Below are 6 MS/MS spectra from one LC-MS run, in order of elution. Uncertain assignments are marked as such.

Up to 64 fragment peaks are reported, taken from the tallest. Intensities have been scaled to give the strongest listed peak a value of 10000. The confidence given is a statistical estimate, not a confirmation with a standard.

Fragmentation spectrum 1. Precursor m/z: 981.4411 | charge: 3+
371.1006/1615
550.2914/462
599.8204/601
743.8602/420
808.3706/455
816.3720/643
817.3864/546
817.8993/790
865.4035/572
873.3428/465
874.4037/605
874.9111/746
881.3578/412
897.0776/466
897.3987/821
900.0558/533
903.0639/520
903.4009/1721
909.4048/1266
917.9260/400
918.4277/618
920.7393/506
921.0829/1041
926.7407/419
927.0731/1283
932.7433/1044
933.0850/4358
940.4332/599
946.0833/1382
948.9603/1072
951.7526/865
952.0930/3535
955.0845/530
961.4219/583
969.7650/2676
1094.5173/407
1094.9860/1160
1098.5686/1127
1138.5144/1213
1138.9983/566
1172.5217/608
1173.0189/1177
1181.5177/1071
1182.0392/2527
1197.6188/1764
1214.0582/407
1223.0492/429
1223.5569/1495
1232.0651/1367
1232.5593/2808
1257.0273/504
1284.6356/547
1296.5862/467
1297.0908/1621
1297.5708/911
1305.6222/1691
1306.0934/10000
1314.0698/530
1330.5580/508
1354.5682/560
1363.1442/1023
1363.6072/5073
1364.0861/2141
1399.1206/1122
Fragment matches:
mz,ion
1232.5593,b23(2+) 13C
1197.6188,b11
1297.0908,b24-17(2+)
1223.5569,b23-17(2+)
1232.0651,b23(2+)
909.4048,b17-17(2+)
1173.0189,b22-17(2+)
1098.5686,b10
1181.5177,b22(2+)
874.9111,b16(2+) 13C
918.4277,b17(2+) 13C
1172.5217,b22-18(2+)
874.4037,b16(2+)
865.4035,b16-18(2+)
1354.5682,b25-17(2+)
1284.6356,b12
817.3864,b15(2+)
1296.5862,b24-18(2+)
873.3428,y17(2+)
808.3706,b15-18(2+)
1223.0492,b23-18(2+)
743.8602,b14(2+)
1094.5173,b20(2+)
917.9260,b17(2+)
Top candidate: GILGYTEHQVVSSDFNSDTHSSTFDAGA (moderate, 80%)

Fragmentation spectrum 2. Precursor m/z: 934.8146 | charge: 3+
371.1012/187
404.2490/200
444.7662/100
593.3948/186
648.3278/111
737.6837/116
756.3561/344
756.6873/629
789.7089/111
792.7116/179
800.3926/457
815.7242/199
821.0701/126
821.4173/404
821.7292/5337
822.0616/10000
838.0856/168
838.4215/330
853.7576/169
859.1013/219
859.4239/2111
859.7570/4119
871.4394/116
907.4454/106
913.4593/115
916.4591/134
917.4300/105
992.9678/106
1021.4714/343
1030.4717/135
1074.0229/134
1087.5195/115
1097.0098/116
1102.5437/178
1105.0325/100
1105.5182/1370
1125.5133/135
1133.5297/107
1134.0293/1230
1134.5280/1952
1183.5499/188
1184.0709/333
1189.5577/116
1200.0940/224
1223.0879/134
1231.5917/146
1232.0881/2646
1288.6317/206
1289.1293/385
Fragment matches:
mz,ion
822.0616,y23(3+) 13C
821.7292,y23(3+)
859.7570,y24(3+) 13C
1232.0881,y23(2+)
859.4239,y24(3+)
1134.5280,y21(2+) 13C
1105.5182,y20(2+)
1134.0293,y21(2+)
1289.1293,y24(2+) 13C
1021.4714,y18(2+)
1200.0940,b22(2+)
1288.6317,y24(2+)
404.2490,y4
1183.5499,y22(2+)
593.3948,b6
1125.5133,y21-17(2+)
1223.0879,y23-18(2+)
1097.0098,y20-17(2+)
648.3278,y11(2+)
992.9678,y17(2+)
444.7662,y8(2+)
Top candidate: LILPVGPAGGNQ[Deamidated]M[Oxidation]LEQ[Deamidated]YDKLQDGSIK (very low, 30%) / LILPVGPAGGN[Deamidated]QM[Oxidation]LEQ[Deamidated]YDKLQDGSIK (very low, 25%) / LILPVGPAGGNQ[Deamidated]M[Oxidation]LEQYDKLQ[Deamidated]DGSIK (very low, 10%) / LILPVGPAGGNQM[Oxidation]LEQ[Deamidated]YDKLQ[Deamidated]DGSIK (very low, 10%)
Too few site-determining ions to place the modification firmly.

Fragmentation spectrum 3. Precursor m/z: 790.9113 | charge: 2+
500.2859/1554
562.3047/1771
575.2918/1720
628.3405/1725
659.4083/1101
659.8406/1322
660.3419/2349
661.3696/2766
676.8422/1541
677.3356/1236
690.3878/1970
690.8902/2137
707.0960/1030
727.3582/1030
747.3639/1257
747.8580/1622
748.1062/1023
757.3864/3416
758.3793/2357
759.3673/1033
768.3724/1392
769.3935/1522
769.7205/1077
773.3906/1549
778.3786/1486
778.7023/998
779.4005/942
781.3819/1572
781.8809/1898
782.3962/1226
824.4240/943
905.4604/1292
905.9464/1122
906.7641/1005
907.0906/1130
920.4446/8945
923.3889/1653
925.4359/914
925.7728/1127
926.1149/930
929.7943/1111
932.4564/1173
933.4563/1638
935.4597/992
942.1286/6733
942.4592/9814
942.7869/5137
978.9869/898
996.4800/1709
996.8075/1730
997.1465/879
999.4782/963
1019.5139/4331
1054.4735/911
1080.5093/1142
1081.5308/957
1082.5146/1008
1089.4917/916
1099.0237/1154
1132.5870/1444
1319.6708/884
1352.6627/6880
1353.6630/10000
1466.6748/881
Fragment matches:
mz,ion
1353.6630,b10 13C
920.4446,y7
1352.6627,b10
1019.5139,y8
757.3864,y6
661.3696,b5
562.3047,b4
628.3405,y5
500.2859,y4
676.8422,b10(2+)
1132.5870,y9
659.8406,y10(2+)
782.3962,precursor-17(2+)
935.4597,b7-18
1081.5308,b8
824.4240,b6
Top candidate: YVWLVYEQDRPL (very high, 99%)
Calculated mass: 1579.8035 Da
Protein match: Phosphatidylethanolamine-binding protein 1 (PEBP1, P30086)
Position in protein: 120-131
Protein's organism: Homo sapiens
Termini: one end was not made by the enzyme

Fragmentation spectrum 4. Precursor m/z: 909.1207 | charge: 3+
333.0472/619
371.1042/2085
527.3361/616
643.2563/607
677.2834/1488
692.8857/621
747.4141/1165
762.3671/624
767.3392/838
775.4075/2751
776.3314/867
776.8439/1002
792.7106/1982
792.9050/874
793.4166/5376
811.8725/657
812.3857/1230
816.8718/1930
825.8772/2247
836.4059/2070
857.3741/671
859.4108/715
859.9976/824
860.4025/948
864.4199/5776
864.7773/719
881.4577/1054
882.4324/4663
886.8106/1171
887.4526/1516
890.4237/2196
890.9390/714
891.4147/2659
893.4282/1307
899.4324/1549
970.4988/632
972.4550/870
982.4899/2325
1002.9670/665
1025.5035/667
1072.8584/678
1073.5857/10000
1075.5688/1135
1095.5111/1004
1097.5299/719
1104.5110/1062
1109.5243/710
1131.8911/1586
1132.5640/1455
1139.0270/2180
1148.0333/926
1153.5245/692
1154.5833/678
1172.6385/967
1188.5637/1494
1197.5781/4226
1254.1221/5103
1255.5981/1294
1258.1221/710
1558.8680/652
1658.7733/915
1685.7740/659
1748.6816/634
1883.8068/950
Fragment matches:
mz,ion
1073.5857,y9
864.4199,b9-17
982.4899,b10
1104.5110,b22-17(2+)
1172.6385,y10
Top candidate: STPQ[Deamidated]PPSGKTTPNSGDVQVTEDAVRR (very low, 20%) / STPQPPSGKTTPN[Deamidated]SGDVQVTEDAVRR (very low, 10%) / STPQPPSGKTTPNSGDVQVTEDAVRR selected as M+1 (very low, 10%)
Deamidation and a 13C precursor both add about 1 Da.

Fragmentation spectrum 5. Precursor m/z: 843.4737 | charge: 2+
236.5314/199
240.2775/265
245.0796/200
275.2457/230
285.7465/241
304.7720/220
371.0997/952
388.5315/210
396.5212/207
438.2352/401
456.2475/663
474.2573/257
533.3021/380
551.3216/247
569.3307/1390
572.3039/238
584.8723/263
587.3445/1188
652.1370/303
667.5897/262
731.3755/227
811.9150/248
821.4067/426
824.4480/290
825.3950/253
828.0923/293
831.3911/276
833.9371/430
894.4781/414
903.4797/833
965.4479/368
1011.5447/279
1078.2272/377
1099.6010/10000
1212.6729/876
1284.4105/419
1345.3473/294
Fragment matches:
mz,ion
1099.6010,y9
569.3307,b6-18
587.3445,b6
1212.6729,y10
903.4797,y7
456.2475,b5-18
474.2573,b5
Top candidate: TATSLIPVGPIQWFR (low, 60%)

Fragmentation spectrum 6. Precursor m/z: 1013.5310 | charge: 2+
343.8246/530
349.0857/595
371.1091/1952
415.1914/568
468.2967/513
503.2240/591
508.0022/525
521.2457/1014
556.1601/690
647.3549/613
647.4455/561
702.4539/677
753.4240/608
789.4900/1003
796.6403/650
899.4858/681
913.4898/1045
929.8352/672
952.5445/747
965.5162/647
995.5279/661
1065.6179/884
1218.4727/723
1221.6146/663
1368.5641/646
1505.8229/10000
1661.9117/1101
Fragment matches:
mz,ion
1505.8229,y13
1661.9117,y15
521.2457,b5
789.4900,y7
1065.6179,y9
952.5445,y8
702.4539,y6
753.4240,y13(2+)
503.2240,b5-18
Top candidate: NSYGVPDDLLYSFPVVIK (high, 90%)
Calculated mass: 2025.0459 Da
Protein match: Malate dehydrogenase, cytoplasmic (MDH1, P40925)
Position in protein: 276-293
Protein's organism: Homo sapiens
Termini: one end was not made by the enzyme

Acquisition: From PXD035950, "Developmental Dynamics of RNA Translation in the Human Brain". Sampled organism(s): Homo sapiens. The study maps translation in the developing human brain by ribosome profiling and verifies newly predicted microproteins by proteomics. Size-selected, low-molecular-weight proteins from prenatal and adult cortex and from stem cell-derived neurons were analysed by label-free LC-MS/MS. The sample: material: cerebral cortex; time: adult. The proteins had been digested by trypsin. Acquisition details: instrument LTQ Orbitrap Velos, fragmentation CID.